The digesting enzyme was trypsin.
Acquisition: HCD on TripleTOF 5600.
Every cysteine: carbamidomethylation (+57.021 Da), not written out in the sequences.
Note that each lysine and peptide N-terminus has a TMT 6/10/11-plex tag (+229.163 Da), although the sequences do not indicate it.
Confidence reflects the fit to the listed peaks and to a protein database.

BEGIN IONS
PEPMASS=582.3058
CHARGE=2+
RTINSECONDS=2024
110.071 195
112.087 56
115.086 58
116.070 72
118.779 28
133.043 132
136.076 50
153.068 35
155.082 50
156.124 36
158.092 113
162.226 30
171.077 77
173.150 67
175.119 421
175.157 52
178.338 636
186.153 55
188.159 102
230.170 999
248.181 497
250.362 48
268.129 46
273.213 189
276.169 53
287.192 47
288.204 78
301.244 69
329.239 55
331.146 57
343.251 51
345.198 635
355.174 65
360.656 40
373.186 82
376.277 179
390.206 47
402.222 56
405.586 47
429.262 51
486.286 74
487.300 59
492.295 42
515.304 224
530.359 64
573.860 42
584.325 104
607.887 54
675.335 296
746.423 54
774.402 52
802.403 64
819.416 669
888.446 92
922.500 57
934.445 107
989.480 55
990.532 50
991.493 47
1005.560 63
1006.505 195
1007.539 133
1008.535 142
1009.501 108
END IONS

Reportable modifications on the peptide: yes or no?
Yes, it is modified: deamidation on N1.

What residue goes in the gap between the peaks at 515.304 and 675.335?
Between the peaks lies a gap of 160.031, matching cysteine (C) with carbamidomethylation, for which the residue mass is 160.031.

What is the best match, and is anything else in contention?
1. N(+0.98)GLCVNTR [0.99]

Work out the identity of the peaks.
{"175.119": "y1", "276.169": "y2", "390.206": "y3", "819.416": "y7", "345.198": "b1", "402.222": "b2", "515.304": "b3", "675.335": "b4", "774.402": "b5", "888.446": "b6", "158.092": "y1-NH3", "373.186": "y3-NH3", "331.146": "int GLC", "112.087": "Imm-R-NH3", "133.043": "Imm-C(cam)", "230.170": "cleaved tag"}

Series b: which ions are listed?
b1, b2, b3, b4, b5 and b6.

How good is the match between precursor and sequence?
The theoretical value, m/z 582.3057, yields a relative error of +0.3 ppm.

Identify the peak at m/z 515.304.
m/z 515.304 corresponds to b3, i.e. the first 3 residues (NGL), charge 1+.